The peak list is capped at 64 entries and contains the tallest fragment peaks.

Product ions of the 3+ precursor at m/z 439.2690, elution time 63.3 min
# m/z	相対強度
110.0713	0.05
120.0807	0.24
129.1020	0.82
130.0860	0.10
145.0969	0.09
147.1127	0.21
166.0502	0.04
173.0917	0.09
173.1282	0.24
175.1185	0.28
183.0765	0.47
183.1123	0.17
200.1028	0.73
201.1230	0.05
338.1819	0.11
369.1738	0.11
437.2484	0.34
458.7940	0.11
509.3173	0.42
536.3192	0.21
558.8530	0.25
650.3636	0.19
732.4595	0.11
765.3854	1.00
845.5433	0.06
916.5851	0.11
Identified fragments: y1-H2O at 129.1020, y1-NH3 at 130.0860, y1 at 147.1127, b2-NH3 at 183.0765, b2 at 200.1028, y8^2+ at 458.7940, y9^2+ at 509.3173, y10^2+ at 558.8530, y6 at 732.4595, y7 at 845.5433, y8 at 916.5851
Interpretation: AQVTALDTLKKK, 99%
PTMs: none; Calculated mass: 1314.7871 Da; Error: -1.5 ppm; Protein match: Imelysin-like domain-containing protein (PP_0909, Q88PE1); Observed mass: 1314.785 Da; Order not fixed by the main ion series: A1-Q2, D7-K11
Probably mixed in: LDNVVYR [z=2] - y1 at 175.1185, y2 at 338.1819, y3 at 437.2484, y4 at 536.3192, y5 at 650.3636, y6 at 765.3854

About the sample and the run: The sample was prepared from Pseudomonas putida KT2440. Sample conditions: strain: PaW85 (KT2440 isogenic); material: whole cells; genotype: truA deletion; medium: M9 glucose + casamino acids; time: mid-log phase. Proteolysis: trypsin. Note that the instrument was LTQ Orbitrap XL.